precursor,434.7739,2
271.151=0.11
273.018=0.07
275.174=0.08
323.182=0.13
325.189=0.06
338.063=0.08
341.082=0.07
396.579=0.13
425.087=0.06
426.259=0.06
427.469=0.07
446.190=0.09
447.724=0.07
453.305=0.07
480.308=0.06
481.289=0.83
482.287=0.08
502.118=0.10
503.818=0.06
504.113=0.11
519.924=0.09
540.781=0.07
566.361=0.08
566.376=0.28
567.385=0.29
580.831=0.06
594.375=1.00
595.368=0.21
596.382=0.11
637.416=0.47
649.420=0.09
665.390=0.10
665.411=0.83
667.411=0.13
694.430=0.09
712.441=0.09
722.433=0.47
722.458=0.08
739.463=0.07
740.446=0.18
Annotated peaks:
271.151 b2
275.174 y3
325.189 internal-NPL
426.259 parent-NH3^2+
481.289 b4
566.376 a5
594.375 b5
637.416 a6
665.411 b6
712.441 y7
722.433 b7
Matches:
1) RNPLIAGK | 99%
PTMs: none
Calculated mass: 867.5290 Da
Precursor error: +4.8 ppm
Cleavages seen: 6 of 7
Protein: Small nuclear ribonucleoprotein Sm D2 (Snrpd2, P62317)
Residues: 111-118
Organism: Mus musculus
Neutral mass: 867.533 Da

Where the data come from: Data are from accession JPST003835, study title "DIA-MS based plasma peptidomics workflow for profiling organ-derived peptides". Species sampled: Mus musculus. These are peptides measured without any protease digest. MS used: timsTOF HT.